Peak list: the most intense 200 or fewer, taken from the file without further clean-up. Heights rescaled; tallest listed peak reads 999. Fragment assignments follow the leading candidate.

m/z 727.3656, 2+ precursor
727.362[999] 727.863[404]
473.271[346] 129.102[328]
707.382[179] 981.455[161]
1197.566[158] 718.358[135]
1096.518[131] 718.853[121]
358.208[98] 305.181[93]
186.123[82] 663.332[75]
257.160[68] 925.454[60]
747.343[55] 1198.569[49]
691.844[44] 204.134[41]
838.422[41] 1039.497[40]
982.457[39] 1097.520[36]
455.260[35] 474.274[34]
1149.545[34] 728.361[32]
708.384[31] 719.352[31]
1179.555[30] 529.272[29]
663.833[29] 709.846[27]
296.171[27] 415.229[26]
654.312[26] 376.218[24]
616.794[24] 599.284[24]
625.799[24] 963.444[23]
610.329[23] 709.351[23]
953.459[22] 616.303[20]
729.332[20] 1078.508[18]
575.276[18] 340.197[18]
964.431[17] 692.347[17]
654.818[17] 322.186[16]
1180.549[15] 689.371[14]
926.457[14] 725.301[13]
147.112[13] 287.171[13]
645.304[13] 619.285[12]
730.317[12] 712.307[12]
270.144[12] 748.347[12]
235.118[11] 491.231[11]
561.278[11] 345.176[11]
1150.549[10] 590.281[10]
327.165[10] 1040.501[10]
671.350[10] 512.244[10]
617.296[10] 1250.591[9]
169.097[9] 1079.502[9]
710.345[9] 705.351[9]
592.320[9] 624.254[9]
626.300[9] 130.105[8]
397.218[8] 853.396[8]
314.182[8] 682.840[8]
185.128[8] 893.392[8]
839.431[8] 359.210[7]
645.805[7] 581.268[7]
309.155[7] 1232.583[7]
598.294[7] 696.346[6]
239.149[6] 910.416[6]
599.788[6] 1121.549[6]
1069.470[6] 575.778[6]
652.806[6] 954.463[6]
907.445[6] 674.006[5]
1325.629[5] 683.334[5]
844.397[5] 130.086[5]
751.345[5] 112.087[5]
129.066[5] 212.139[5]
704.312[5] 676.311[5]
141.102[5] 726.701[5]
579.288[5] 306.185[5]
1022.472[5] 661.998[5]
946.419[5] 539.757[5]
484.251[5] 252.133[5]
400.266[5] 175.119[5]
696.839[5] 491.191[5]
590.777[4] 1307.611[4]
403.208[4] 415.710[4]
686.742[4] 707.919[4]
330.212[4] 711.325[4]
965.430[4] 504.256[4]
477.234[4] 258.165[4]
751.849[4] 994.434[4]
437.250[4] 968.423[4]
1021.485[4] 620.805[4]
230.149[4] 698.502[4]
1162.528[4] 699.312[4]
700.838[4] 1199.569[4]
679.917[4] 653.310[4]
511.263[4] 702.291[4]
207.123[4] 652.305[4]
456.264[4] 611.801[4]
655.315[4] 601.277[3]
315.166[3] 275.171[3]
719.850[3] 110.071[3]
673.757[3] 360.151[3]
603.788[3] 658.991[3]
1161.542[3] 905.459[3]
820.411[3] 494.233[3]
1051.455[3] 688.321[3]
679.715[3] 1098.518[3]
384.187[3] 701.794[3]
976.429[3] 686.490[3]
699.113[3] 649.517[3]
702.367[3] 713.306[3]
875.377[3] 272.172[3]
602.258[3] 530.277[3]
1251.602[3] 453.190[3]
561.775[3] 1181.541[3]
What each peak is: 110.07 is Imm-H | 129.07 is b2 | 129.10 is y1-H2O | 130.09 is y1-NH3 | 130.11 is y1-H2O isotope | 141.10 is internal-PA-CO | 147.11 is y1 | 169.10 is internal-PA | 186.12 is y2-H2O | 204.13 is y2 | 207.12 is internal-PH-CO | 212.14 is internal-KT-H2O | 230.15 is internal-KT | 235.12 is internal-PH | 239.15 is b3-H2O | 252.13 is internal-PAT-H2O | 257.16 is b3 | 258.17 is b3 isotope | 270.14 is internal-PAT | 287.17 is y3-H2O | 305.18 is y3 | 306.19 is y3 isotope | 327.17 is internal-PATG | 330.21 is a4 | 340.20 is b4-H2O | 358.21 is b4 | 359.21 is b4 isotope | 360.15 is internal-TGNS | 376.22 is y4 | 397.22 is b5-H2O | 403.21 is internal-PHPA | 415.23 is b5 | 453.19 is internal-SMPH | 455.26 is y5-H2O | 456.26 is y5-H2O isotope | 473.27 is y5 | 474.27 is y5 isotope | 491.23 is b10++ | 504.26 is internal-PHPAT | 511.26 is b6-H2O | 512.24 is b6-NH3 | 529.27 is b6 | 530.28 is b6 isotope | 539.76 is b11++ | 561.28 is internal-PHPATG | 575.28 is b12++ | 575.78 is b12++ isotope | 590.28 is y12-H2O++ | 592.32 is y6-H2O | 598.29 is b7-H2O | 599.28 is y12++ | 599.79 is y12++ isotope | 610.33 is y6 | 616.30 is b7 | 616.79 is b13-H2O++ | 617.30 is b13-H2O++ isotope | 625.80 is b13++ | 626.30 is b13++ isotope | 645.30 is b14-H2O++ | 645.81 is b14-H2O++ isotope | 654.31 is b14++ | 654.82 is b14++ isotope | 655.32 is b14++ 2nd isotope | 663.33 is y13++ | 663.83 is y13++ isotope | 682.84 is y14-H2O++ | 689.37 is y7-H2O | 691.84 is y14++ | 692.35 is y14++ isotope | 707.38 is y7 | 708.38 is y7 isotope | 718.36 is p-H2O++ | 718.85 is p-H2O++ isotope | 719.35 is a8 | 727.36 is p++ | 727.86 is p++ isotope | 728.36 is p++ 2nd isotope | 729.33 is b8-H2O | 730.32 is b8-NH3 | 747.34 is b8 | 748.35 is b8 isotope | 820.41 is y8-H2O | 838.42 is y8 | 839.43 is y8 isotope | 844.40 is b9 | 907.45 is y9-H2O | 925.45 is y9 | 926.46 is y9 isotope | 953.46 is a10 | 954.46 is a10 isotope | 963.44 is b10-H2O | 964.43 is b10-NH3 | 965.43 is b10-NH3 isotope | 981.46 is b10 | 982.46 is b10 isotope | 1021.49 is y10-H2O | 1022.47 is y10-NH3 | 1039.50 is y10 | 1040.50 is y10 isotope | 1078.51 is b11 | 1096.52 is y11 | 1097.52 is y11 isotope | 1098.52 is y11 2nd isotope | 1121.55 is a12 | 1149.55 is b12 | 1150.55 is b12 isotope | 1179.56 is y12-H2O | 1180.55 is y12-H2O isotope | 1197.57 is y12 | 1198.57 is y12 isotope | 1199.57 is y12 2nd isotope | 1232.58 is b13-H2O | 1250.59 is b13 | 1251.60 is b13 isotope | 1307.61 is b14
Candidate sequences:
1. AGKTGNSMPHPATGK [99%]
PTMs: none; Molecular formula: C60H100N20O20S; Theoretical neutral mass: 1452.7143 Da; Error: +1.6 ppm; Share of listed intensity explained: 91%; Backbone bonds with an ion: 14 of 14; From protein: Treacle protein (TCOF1, Q13428); Residues: 132-146

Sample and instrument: organism=Homo sapiens. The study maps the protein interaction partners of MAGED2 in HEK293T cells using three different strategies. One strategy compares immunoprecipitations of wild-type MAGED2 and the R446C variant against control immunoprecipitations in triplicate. Sample details: strain: HEK293T; material: cells. The peptides result from digestion with trypsin. Fragmentation method: HCD.